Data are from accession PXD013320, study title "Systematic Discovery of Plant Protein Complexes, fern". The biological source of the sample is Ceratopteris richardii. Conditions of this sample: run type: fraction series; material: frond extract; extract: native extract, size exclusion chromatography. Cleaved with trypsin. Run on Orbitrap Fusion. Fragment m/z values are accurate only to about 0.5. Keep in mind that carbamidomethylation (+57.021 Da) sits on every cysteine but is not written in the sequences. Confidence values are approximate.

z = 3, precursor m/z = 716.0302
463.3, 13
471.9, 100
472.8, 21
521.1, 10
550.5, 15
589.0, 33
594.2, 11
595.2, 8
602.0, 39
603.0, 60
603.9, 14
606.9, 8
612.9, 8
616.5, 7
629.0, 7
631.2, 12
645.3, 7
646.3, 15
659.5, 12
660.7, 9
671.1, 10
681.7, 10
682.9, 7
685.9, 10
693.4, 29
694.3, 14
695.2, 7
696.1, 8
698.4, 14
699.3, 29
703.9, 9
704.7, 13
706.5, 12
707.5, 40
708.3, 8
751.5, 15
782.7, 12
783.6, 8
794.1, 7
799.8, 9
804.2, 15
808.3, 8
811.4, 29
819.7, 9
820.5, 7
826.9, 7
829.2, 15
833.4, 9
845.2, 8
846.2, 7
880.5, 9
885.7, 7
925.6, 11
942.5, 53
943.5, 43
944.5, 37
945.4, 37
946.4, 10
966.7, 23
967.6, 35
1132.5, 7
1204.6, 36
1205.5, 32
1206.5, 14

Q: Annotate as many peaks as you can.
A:
  471.9 y9²⁺
  603.0 b10²⁺
  942.5 y9
  602.0 y11²⁺
  1204.6 b10
  1205.5 b10 isotope
  966.7 y17²⁺
  646.3 y6
  706.5 b12-H2O²⁺
  521.1 b9²⁺
  819.7 y15²⁺

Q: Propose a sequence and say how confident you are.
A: TLYMGHIQPYPQASSPSLR (confident)